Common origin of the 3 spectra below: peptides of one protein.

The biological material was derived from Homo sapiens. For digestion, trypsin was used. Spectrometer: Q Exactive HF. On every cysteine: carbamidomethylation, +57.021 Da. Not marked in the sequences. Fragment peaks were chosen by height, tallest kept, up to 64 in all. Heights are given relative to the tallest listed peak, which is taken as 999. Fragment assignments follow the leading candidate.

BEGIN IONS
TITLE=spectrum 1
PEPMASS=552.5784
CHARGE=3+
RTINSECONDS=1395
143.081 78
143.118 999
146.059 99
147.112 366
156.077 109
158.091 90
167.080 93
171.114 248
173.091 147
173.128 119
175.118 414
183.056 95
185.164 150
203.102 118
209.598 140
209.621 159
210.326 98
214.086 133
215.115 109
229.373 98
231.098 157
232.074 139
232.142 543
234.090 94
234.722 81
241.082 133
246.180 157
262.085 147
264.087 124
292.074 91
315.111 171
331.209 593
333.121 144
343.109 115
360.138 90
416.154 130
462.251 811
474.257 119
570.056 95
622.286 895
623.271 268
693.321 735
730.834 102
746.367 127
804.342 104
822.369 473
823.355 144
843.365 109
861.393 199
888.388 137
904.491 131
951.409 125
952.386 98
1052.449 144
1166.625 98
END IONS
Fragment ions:
175.118	y1+
232.142	y2+
331.209	y3+
462.251	y4+
622.286	y5+
693.321	y6+
822.369	y7+
951.409	y8+
1052.449	y9+
171.114	b2+
158.091	y1-NH3+
215.115	y2-NH3+
804.342	y7-H2O+
143.118	a2+
173.091	int TA
203.102	int TT
231.098	int TE
234.090	int CT-CO
262.085	int CT
Candidate: GICTATTEEACMVGR 99%

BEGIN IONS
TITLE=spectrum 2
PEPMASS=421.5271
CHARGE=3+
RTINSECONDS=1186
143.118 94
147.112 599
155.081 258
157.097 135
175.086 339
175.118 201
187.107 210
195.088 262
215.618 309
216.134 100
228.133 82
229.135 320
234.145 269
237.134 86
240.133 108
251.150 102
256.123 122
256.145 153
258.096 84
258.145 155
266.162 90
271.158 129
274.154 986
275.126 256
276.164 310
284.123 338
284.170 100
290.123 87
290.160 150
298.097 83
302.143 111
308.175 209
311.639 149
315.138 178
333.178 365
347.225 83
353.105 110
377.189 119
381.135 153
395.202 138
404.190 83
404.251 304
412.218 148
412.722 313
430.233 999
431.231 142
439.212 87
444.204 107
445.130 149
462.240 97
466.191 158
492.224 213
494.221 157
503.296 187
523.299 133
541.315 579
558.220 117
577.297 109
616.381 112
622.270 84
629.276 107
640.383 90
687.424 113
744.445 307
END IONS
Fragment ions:
147.112	y1+
333.178	y3+
430.233	y4+
215.618	y4++
577.297	y5+
445.130	b3+
558.220	b4+
494.221	b8++
258.145	y2-H2O+
412.218	y4-H2O+
381.135	b3-CH4SO+
284.123	int PGE
Candidate: M(ox)CHLQFPGEK 99%

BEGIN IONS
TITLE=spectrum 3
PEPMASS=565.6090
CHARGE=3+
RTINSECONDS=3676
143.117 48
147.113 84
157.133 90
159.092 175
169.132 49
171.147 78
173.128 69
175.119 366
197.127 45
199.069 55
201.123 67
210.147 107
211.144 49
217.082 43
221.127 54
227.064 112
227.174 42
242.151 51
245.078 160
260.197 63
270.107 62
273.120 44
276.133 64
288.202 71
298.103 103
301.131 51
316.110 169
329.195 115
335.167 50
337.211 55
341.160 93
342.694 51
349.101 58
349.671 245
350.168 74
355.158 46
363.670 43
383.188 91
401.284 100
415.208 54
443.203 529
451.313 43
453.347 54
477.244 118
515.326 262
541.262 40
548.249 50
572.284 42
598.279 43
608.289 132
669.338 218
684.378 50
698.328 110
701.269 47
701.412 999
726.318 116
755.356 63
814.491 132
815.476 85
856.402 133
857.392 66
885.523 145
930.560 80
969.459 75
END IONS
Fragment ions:
147.113	y1+
260.197	y2+
477.244	y4+
608.289	y5+
755.356	y6+
856.402	y7+
443.203	b4+
726.318	b6+
363.670	b6++
355.158	b6-NH3++
349.101	int MGC
159.092	imm(W)
Candidate: RDGNPWLTFMGCLK 99%

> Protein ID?
Prostate and testis expressed protein 1 (PATE1, Q8WXA2).

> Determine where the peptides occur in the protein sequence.
MCHLQFPGEK (50-59), GICTATTEEACMVGR (65-79), RDGNPWLTFMGCLK (83-96).

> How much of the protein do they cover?
31%, that is 39 of 126 residues.